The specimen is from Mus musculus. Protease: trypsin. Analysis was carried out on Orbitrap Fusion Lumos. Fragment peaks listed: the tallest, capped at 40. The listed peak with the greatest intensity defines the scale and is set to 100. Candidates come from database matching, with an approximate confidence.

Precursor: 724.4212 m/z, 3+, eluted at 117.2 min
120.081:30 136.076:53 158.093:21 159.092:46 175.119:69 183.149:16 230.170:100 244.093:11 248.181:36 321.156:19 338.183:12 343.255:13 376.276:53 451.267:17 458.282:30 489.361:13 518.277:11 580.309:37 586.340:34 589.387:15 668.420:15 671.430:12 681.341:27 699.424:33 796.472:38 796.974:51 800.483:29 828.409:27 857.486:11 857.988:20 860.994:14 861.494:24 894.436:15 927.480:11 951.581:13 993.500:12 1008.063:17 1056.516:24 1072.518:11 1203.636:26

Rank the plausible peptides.
#1 [TMT6plex]-IDQLIRPINALDELYR	high

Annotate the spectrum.
* 136.076 = imm(Y)
* 158.093 = y(1)-NH3
* 175.119 = y(1)
* 230.170 = cleaved tag
* 244.093 = internal DQ
* 321.156 = y(2)-NH3
* 338.183 = y(2)
* 343.255 = b(1)
* 451.267 = y(3)
* 458.282 = b(2)
* 580.309 = y(4)
* 586.340 = b(3)
* 671.430 = a(4)
* 699.424 = b(4)
* 796.472 = b(12)++
* 796.974 = b(12)++ M+1
* 857.486 = y(14)++
* 857.988 = y(14)++ M+1
* 860.994 = b(13)++
* 861.494 = b(13)++ M+1
* 951.581 = b(6)-NH3
* 993.500 = y(8)
* 1203.636 = y(10)

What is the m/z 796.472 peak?
You are looking at b(12)++ at m/z 796.472, which corresponds to the first 12 residues (IDQLIRPINALD), charge 2+.